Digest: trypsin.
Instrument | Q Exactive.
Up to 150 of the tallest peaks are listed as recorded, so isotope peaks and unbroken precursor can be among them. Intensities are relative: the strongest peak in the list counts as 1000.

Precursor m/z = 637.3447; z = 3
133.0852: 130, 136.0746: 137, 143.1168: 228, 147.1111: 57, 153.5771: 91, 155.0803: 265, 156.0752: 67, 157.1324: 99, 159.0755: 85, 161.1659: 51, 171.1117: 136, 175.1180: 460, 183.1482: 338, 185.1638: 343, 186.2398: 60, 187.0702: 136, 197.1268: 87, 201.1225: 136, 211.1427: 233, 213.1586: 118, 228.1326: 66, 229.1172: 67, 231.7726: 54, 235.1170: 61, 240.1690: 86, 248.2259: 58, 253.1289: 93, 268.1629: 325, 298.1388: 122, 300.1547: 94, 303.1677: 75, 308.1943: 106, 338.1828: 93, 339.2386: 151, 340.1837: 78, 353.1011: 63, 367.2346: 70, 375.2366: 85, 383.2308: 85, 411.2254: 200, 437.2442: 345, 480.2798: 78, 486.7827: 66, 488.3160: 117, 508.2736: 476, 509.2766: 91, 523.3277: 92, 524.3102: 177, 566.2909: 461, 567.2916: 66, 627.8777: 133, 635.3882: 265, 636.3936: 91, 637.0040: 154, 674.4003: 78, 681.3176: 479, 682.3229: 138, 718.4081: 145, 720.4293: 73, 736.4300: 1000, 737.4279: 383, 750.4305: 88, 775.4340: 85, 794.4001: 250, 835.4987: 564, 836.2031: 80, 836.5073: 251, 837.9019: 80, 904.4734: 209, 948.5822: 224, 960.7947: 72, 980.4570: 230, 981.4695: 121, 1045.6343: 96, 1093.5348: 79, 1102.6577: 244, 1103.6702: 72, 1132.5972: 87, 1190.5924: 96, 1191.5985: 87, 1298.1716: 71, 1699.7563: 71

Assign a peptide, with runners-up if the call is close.
LVPPLEAPLGELDEVYR [very strong]

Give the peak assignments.
136.07 is imm(Y), 175.12 is y(1), 185.16 is a(2), 213.16 is b(2), 268.16 is int. PLG, 298.14 is int. EAP, 300.15 is int. LGE, 308.19 is int. PPL, 338.18 is y(2), 340.18 is int. PLE, 437.24 is y(3), 508.27 is int. PPLEA, 509.28 is int. PPLEA 13C, 566.29 is y(4), 567.29 is y(4) 13C, 681.32 is y(5), 682.32 is y(5) 13C, 720.43 is b(7), 794.40 is y(6), 980.46 is y(8), 1093.53 is y(9), 1190.59 is y(10), 1191.60 is y(10) 13C

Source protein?
Glutamine-dependent NAD(+) synthetase (nadE, A0A0K2G9R3), residues 301 to 317.